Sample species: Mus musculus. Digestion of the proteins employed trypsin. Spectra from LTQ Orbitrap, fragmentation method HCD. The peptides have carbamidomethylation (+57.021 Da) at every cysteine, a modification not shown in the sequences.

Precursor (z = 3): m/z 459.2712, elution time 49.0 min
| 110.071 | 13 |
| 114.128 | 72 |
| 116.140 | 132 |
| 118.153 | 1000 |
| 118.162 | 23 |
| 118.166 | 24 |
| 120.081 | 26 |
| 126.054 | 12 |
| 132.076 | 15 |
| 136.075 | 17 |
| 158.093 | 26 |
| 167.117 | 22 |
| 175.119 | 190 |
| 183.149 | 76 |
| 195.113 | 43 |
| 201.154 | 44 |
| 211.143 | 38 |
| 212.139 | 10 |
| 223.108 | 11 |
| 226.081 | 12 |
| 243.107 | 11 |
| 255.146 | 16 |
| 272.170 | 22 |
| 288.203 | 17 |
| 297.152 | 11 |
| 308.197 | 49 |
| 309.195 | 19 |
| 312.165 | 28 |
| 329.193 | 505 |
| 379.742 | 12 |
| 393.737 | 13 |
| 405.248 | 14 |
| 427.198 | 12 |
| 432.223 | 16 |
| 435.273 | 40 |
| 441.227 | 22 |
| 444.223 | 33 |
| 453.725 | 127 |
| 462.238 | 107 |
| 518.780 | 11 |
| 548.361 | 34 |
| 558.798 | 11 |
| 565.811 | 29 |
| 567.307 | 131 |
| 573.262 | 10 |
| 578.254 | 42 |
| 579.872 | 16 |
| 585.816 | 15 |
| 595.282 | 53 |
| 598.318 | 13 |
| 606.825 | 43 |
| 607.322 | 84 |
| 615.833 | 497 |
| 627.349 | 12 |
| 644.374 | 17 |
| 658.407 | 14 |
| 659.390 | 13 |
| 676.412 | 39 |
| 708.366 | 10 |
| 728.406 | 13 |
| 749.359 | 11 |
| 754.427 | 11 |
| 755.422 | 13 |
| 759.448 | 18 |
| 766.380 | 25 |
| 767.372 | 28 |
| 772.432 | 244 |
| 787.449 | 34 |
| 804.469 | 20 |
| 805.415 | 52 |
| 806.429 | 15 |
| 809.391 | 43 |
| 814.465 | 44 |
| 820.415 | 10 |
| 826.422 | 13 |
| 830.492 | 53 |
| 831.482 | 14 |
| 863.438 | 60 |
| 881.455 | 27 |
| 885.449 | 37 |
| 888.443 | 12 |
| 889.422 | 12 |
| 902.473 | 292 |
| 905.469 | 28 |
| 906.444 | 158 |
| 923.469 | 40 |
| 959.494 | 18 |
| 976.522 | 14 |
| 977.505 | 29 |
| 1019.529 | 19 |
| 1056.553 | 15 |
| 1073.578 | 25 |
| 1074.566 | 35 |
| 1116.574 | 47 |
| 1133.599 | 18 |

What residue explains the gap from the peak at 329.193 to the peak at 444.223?
A residue mass of 115.027, that of aspartate (D), matches the observed gap of 115.030.

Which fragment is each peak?
118.153 a1 | 158.093 y1-NH3 | 167.117 int PP-CO | 175.119 y1 | 183.149 int PL-CO | 195.113 int PP | 211.143 int PL | 255.146 y2-NH3 | 272.170 y2 | 308.197 int PPL | 312.165 y3-NH3 | 329.193 y3 | 405.248 int PPLP | 427.198 y4-NH3 | 444.223 y4 | 453.725 y8-NH3(2+) | 462.238 y8(2+) | 518.780 y9(2+) | 558.798 y10-NH3(2+) | 567.307 y10(2+) | 573.262 y5 | 595.282 int PPRED | 606.825 y11-H2O(2+) | 607.322 y11-NH3(2+) | 615.833 y11(2+) | 658.407 int PPLPPR | 809.391 y7-NH3 | 826.422 y7 | 906.444 y8-NH3 | 923.469 y8 | 1019.529 y9-NH3 | 1116.574 y10-NH3 | 1133.599 y10

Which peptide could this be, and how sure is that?
[Dimethyl:2H(4)]-LPPLPPREDGPR
How sure: 0.90
Competing matches: none close

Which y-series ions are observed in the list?
y1, y2, y3, y4, y5, y7, y8, y9, y10 and y11.

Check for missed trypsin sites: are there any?
1 skipped, after R7.

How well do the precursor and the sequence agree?
From the calculated m/z, 459.2713, an error of -0.3 ppm follows.